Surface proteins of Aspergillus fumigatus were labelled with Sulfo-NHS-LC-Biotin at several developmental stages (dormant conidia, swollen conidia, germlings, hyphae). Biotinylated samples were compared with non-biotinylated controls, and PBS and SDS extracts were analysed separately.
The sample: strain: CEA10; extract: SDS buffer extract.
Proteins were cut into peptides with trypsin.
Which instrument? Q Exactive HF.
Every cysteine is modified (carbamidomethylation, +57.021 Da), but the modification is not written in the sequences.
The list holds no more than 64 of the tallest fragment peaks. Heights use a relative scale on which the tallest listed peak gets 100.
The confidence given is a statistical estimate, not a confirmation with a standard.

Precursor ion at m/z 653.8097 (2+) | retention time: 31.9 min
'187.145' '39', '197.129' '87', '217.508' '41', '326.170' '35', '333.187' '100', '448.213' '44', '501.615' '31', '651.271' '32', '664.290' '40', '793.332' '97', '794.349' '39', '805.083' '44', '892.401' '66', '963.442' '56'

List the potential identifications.
LTEAVETDDGTR - high, 99%

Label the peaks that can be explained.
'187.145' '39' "a2", '197.129' '87' "b2-18", '217.508' '41' "?", '326.170' '35' "b3-18", '333.187' '100' "y3", '448.213' '44' "y4", '501.615' '31' "?", '651.271' '32' "?", '664.290' '40' "y6", '793.332' '97' "y7", '794.349' '39' "?", '805.083' '44' "?", '892.401' '66' "y8", '963.442' '56' "y9"